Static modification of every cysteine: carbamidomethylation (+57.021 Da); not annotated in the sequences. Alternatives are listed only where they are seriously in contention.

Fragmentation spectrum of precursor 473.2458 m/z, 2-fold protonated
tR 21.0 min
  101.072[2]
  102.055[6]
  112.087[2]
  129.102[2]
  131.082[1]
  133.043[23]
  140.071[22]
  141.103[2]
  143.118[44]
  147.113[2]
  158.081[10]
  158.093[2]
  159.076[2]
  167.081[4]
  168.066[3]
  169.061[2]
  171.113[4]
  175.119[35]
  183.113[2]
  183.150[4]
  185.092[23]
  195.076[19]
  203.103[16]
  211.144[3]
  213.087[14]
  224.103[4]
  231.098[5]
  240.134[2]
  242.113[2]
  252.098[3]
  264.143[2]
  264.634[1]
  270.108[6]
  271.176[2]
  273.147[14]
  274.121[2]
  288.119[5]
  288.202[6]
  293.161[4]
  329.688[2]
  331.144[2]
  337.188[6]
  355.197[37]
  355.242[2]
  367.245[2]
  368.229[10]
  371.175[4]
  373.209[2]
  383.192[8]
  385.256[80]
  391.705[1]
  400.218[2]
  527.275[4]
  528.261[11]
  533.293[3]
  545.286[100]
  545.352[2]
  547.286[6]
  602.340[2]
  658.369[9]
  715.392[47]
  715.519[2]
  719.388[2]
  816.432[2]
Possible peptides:
1. ETGICPIR	confident, 99%
Mods: only the fixed ones; Formula: C39H68N12O13S; Theoretical neutral mass: 944.4750 Da; Mass error: +2.2 ppm; Backbone bonds with an ion: 7 of 7; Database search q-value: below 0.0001; Precursor neutral mass: 944.477 Da; Order not fixed by the main ion series: none
Labelled peaks: {"175.119": "y1+", "288.202": "y2+", "385.256": "y3+", "545.286": "y4+", "273.147": "y4++", "658.369": "y5+", "329.688": "y5++", "715.392": "y6+", "816.432": "y7+", "231.098": "b2+", "288.119": "b3+", "158.093": "y1-NH3+", "271.176": "y2-NH3+", "367.245": "y3-H2O+", "368.229": "y3-NH3+", "527.275": "y4-H2O+", "528.261": "y4-NH3+", "264.634": "y4-NH3++", "213.087": "b2-H2O+", "270.108": "b3-H2O+", "383.192": "b4-H2O+", "102.055": "a1+", "203.103": "a2+", "131.082": "int(TG-CO)", "143.118": "int(GI-CO)", "159.076": "int(TG)", "171.113": "int(GI)", "183.150": "int(PI-CO)", "211.144": "int(PI)", "274.121": "int(IC)", "331.144": "int(GIC)", "371.175": "int(ICP)", "112.087": "imm. R-NH3", "133.043": "imm. C(cam)"}

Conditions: Source species: Chlamydomonas reinhardtii. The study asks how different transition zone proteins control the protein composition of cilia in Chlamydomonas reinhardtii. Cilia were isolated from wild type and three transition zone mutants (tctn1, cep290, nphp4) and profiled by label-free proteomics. The proteins had been digested by trypsin. Acquisition: HCD on Q Exactive HF.